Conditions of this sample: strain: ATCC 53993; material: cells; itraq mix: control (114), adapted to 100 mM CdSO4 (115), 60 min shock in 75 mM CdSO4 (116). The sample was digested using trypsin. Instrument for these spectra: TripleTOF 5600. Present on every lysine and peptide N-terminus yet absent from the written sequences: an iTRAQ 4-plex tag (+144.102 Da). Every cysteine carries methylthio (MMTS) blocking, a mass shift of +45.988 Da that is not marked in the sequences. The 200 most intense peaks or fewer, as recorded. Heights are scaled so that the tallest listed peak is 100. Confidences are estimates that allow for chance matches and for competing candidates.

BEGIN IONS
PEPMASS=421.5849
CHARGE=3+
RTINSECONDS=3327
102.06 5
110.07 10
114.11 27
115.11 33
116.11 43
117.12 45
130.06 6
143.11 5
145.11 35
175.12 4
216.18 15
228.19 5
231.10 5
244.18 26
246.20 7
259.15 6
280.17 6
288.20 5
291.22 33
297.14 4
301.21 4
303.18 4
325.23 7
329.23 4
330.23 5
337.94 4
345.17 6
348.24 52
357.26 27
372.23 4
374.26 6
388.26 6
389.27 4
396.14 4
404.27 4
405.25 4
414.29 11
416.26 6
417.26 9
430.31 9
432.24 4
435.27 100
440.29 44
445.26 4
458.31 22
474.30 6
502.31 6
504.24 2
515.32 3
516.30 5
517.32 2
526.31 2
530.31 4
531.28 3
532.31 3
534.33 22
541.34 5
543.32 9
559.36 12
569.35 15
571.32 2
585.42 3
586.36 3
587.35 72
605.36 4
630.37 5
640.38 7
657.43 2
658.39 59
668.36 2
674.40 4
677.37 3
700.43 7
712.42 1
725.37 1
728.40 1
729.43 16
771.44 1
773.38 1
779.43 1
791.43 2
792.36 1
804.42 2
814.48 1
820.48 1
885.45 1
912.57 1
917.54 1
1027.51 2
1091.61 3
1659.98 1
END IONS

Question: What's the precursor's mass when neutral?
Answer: 1261.733 Da [(m/z − 1.00728) × 3].

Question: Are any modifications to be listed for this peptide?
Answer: No modifications to list.

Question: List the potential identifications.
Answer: VLTEAAVSGK - 99%

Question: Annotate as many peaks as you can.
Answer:
| m/z | ion |
|---|---|
| 435.27 | y3 |
| 587.35 | b4 |
| 658.39 | b5 |
| 348.24 | y2 |
| 117.12 | reporter |
| 440.29 | b3-H2O |
| 116.11 | reporter |
| 291.22 | y1 |
| 115.11 | reporter |
| 357.26 | b2 |
| 114.11 | reporter |
| 244.18 | b1 |
| 534.33 | y4 |
| 458.31 | b3 |
| 729.43 | b6 |
| 569.35 | b4-H2O |
| 216.18 | a1 |
| 559.36 | a4 |
| 417.26 | y3-H2O |
| 430.31 | a3 |
| 640.38 | b5-H2O |
| 259.15 | y4-NH3 2+ |
| 517.32 | y4-NH3 |

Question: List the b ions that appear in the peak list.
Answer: b1, b2, b3, b4, b5 and b6.

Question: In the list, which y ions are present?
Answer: y1, y2, y3 and y4.